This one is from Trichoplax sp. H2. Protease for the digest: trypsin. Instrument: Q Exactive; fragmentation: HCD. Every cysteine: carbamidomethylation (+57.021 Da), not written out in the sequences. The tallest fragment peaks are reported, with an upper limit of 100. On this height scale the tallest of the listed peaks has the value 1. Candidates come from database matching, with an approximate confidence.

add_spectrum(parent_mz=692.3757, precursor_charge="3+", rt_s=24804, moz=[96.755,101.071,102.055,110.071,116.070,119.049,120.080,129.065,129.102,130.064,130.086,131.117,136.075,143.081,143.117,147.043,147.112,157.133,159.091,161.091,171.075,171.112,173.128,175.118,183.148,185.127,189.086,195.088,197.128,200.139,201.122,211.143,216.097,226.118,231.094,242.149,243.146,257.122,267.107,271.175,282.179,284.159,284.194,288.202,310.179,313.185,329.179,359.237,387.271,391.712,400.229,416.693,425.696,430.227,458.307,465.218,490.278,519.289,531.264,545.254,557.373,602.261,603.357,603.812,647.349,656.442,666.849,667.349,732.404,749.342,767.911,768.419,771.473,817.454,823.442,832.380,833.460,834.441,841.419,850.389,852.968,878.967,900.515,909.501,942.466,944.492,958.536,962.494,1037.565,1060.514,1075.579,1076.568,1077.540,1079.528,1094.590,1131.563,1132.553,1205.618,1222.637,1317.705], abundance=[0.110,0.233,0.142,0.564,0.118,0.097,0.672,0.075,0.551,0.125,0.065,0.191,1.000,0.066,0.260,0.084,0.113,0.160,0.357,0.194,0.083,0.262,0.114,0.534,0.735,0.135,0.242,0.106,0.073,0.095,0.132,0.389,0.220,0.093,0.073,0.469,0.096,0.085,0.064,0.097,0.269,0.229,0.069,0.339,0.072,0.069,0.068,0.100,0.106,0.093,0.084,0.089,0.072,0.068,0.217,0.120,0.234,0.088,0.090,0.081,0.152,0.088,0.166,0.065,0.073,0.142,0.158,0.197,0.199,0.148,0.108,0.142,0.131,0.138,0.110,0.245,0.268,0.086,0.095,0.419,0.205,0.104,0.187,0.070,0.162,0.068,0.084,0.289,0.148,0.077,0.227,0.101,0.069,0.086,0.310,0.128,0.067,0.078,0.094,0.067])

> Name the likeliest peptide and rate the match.
1) TSLQTNINKLETEIMALR | 0.99

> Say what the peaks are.
101.071,imm. Q
102.055,imm. E
161.091,a(2)
171.075,b(2)-H2O
175.118,y(1)
189.086,b(2)
271.175,y(2)-NH3
284.159,b(3)-H2O
288.202,y(2)
329.179,internal SLQ
359.237,y(3)
430.227,b(4)
490.278,y(4)
603.357,y(5)
732.404,y(6)
823.442,y(14)(2+)
878.967,y(15)-NH3(2+)
962.494,y(8)
1075.579,y(9)
1317.705,y(11)

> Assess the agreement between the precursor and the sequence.
m/z (calc) = 692.3770; error = -1.9 ppm.

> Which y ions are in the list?
y1, y2, y3, y4, y5, y6, y8, y9, y11 and y14.

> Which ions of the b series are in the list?
b2 and b4.